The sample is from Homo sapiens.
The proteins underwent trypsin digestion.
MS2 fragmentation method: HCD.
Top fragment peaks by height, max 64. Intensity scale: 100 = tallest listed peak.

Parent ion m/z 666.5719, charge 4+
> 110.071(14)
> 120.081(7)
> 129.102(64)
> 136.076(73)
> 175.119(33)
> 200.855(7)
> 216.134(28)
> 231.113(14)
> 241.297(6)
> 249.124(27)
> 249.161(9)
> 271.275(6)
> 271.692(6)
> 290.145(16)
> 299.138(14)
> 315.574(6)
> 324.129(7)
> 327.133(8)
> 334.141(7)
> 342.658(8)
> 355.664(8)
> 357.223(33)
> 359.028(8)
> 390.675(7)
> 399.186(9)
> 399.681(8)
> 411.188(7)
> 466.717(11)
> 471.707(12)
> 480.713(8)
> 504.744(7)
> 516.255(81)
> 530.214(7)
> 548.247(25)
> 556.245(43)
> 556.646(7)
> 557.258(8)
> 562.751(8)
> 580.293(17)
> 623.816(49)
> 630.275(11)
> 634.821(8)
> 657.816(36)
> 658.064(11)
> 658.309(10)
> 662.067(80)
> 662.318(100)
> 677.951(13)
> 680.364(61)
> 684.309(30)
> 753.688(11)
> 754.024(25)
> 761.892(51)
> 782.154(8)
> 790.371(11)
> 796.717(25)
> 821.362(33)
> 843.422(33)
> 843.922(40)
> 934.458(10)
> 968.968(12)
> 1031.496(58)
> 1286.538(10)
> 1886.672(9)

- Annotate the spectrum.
  110.071 is imm. H | 120.081 is imm. F | 136.076 is imm. Y | 175.119 is y1 | 216.134 is int. SK | 249.124 is a2 | 290.145 is y2 | 299.138 is int. YY-28 | 324.129 is int. EGH | 327.133 is int. YY | 334.141 is y5-17^2 | 342.658 is y5^2 | 355.664 is b6-18^2 | 399.186 is b7-18^2 | 399.681 is b7-17^2 | 411.188 is y6^2 | 480.713 is b8-18^2 | 516.255 is y8^2 | 556.245 is y4 | 580.293 is y9^2 | 623.816 is y10^2 | 662.067 is parent-18^4 | 662.318 is parent-17^4 | 680.364 is y11^2 | 684.309 is y5 | 753.688 is y18^3 | 754.024 is y18^3 isotope | 761.892 is y12^2 | 821.362 is y6 | 843.422 is y13^2 | 843.922 is y13^2 isotope | 934.458 is y7 | 1031.496 is y8 | 1286.538 is b10-18

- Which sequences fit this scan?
  EFKEGHSYYYISKPIHQHEDR (0.99)

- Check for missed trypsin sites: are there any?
  n = 1; after K3.

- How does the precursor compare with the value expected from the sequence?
  Using the theoretical m/z of 666.5714, one obtains an error of +0.8 ppm.

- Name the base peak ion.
  The annotation at m/z 662.318 is parent-17^4, which stands for the whole peptide after loss of ammonia.

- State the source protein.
  Ephrin-A1 (EFNA1, P20827), residues 119 to 139.